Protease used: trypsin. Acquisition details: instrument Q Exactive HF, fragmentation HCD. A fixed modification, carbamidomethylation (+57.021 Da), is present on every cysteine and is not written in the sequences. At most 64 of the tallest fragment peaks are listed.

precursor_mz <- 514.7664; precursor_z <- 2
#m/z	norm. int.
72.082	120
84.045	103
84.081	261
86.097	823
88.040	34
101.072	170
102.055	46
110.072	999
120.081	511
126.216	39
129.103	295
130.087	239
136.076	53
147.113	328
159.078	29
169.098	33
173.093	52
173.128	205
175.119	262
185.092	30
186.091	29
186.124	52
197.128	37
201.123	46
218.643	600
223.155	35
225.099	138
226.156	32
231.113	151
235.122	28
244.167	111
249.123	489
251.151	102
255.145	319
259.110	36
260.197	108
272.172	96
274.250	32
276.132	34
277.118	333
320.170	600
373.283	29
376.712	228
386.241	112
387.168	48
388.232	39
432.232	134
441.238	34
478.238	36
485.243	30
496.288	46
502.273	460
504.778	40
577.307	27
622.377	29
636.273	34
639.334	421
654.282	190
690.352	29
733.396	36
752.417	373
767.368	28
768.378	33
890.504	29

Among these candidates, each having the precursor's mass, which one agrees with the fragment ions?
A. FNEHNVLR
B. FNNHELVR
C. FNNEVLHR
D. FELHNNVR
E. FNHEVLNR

Option D, FELHNNVR. Ion types: b and y; matched: 2 for A, 2 for B, 2 for C, 9 for D and 2 for E.

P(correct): 0.99
Ions assigned: y1 (175.119) | y3 (388.232) | y4 (502.273) | y5 (639.334) | y5(2+) (320.170) | y6 (752.417) | y6(2+) (376.712) | y7(2+) (441.238) | b2 (277.118) | y4-NH3 (485.243) | y7-H2O(2+) (432.232) | b2-H2O (259.110) | a2 (249.123) | int(LH-CO) (223.155) | int(LH) (251.151) | imm. V (72.082) | imm. E-H2O (84.045) | imm. L/I (86.097) | imm. E (102.055) | imm. H (110.072) | imm. F (120.081)